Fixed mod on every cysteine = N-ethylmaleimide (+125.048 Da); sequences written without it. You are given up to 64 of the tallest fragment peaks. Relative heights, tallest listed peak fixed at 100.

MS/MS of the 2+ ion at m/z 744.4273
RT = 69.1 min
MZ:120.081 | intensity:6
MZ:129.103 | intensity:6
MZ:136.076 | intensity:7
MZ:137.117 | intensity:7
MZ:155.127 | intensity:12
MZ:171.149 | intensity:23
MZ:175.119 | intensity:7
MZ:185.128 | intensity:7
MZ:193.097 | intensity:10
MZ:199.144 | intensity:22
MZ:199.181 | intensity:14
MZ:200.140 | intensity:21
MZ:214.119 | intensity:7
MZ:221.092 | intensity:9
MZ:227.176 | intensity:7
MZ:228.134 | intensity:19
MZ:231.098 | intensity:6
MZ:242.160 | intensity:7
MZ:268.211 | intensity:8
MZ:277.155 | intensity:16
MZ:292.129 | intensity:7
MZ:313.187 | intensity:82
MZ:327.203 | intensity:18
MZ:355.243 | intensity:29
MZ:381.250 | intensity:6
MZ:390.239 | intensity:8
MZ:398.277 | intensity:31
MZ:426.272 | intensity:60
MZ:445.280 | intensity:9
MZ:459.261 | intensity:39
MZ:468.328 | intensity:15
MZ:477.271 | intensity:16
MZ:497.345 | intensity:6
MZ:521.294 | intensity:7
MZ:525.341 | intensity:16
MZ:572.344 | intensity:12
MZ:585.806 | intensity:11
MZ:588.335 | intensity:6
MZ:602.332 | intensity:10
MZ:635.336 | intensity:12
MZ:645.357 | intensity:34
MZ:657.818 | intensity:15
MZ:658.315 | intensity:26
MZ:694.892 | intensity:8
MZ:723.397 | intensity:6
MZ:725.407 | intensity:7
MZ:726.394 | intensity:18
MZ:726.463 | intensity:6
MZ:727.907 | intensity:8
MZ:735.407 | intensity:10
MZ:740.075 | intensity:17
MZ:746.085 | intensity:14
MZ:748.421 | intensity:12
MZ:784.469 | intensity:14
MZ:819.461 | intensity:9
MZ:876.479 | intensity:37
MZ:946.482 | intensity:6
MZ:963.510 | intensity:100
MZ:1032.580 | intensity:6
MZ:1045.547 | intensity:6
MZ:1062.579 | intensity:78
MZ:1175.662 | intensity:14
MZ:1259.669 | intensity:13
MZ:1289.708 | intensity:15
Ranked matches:
#1 VVNIVSGALNHAASK[Label:13C(6)15N(2)] (near certain)
Formula: C58[13C]6H110N18[15N]2O20
Theoretical neutral mass: 1486.8347 Da
Error: +3.6 ppm
Protein's organism: Drosophila melanogaster
Stretches of unproven order: H11-A12
Peak annotations: y10 963.510, b3 313.187, y11 1062.579, b4 426.272, y9 876.479, y13(2+) 645.357, a4 398.277, a2 171.149, b2 199.144, internal-NI-CO 200.140, internal-NI 228.134, internal-VNI 327.203, b5 525.341, y13 1289.708, b12 1175.662, y1 155.127, y7 748.421, y6 635.336, y8 819.461, y14(2+) 694.892, internal-AL 185.128, internal-VN 214.119, y2 242.160, y1-H2O 137.117, y5 521.294, b12(2+) 588.335, y10-NH3 946.482, a5 497.345, y11-NH3 1045.547

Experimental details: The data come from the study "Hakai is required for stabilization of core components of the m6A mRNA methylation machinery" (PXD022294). Source species: Drosophila melanogaster. Sample details: strain: S2R+; material: cells; silac mix: Hakai knockdown (heavy) vs lacZ control knockdown (light), forward. Digestion enzyme: trypsin. Measured on Q Exactive Plus (HCD).